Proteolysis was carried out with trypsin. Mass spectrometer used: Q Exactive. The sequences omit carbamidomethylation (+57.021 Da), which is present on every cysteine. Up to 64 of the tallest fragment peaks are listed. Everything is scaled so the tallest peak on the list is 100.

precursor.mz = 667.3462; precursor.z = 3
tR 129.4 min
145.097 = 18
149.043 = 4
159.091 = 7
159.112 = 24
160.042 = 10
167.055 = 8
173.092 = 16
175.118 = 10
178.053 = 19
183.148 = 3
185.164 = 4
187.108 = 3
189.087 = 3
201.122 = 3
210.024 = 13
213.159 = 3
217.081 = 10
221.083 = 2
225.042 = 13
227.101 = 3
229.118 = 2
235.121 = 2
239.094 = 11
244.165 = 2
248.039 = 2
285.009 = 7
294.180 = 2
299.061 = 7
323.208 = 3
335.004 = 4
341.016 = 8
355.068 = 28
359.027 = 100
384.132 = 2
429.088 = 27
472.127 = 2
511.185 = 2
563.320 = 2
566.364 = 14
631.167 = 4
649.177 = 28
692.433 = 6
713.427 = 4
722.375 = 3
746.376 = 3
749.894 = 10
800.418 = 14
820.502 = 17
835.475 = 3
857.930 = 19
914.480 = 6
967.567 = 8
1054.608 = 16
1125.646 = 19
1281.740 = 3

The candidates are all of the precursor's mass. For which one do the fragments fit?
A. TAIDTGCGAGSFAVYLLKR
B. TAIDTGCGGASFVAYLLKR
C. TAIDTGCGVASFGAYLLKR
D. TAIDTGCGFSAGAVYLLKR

Choice C, TAIDTGCGVASFGAYLLKR. Tally of matched b and y ions: 8 for A, 8 for B, 13 for C and 8 for D.

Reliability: 99%
Fragment ions:
- a2+, 145.10
- b2+, 173.09
- y1+, 175.12
- y10++, 563.32
- y5+, 692.43
- y14++, 749.89
- y15++, 800.42
- y7+, 820.50
- y16++, 857.93
- y17++, 914.48
- y8+, 967.57
- y9+, 1054.61
- y10+, 1125.65
- y12+, 1281.74